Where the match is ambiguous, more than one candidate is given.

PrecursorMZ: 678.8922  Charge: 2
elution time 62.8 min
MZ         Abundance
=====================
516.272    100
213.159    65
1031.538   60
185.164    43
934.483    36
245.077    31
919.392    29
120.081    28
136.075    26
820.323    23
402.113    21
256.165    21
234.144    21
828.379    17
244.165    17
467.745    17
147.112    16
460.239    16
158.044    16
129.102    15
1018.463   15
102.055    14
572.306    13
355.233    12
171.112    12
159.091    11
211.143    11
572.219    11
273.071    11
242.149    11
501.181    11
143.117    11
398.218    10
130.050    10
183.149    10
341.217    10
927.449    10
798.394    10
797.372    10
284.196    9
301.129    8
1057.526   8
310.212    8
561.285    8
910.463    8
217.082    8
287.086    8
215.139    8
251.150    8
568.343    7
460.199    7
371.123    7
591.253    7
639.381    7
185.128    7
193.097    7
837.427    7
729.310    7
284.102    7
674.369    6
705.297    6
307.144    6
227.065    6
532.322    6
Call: LVLPPYLTPESK
P(correct): 0.99
Mods: none
Mass error: -0.2 ppm
Intensity explained: 50%
Cleavages seen: 9 of 11
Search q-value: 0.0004
Source protein: Ribosomal protein S6 kinase (LOC116291028, A0A6P8HE74)
Position in protein: 285-296
Measured neutral mass: 1355.770 Da
Order taken from the database: L1-V2, P9-E10
Assigned peaks:
immonium E	102.055
y1-H2O	129.102
immonium Y	136.075
y1	147.112
int. LP-CO	183.149
a2	185.164
int. LP	211.143
b2	213.159
int. LT	215.139
int. ES	217.082
y2	234.144
int. VLP	310.212
y4	460.239
y8++	467.745
y9++	516.272
y5	561.285
int. PPYLT	572.306
y6	674.369
y7	837.427
y8	934.483
y9	1031.538

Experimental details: In terms of species, the sample is from Actinia fragacea. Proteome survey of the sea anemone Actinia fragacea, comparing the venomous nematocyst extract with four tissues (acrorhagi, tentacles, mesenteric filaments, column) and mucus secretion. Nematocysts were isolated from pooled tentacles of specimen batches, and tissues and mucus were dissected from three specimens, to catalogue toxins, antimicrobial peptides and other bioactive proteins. Sample conditions: material: nematocysts; extract: SDT buffer protein extract, trypsin digest. Protease: trypsin. Acquired on Q Exactive HF.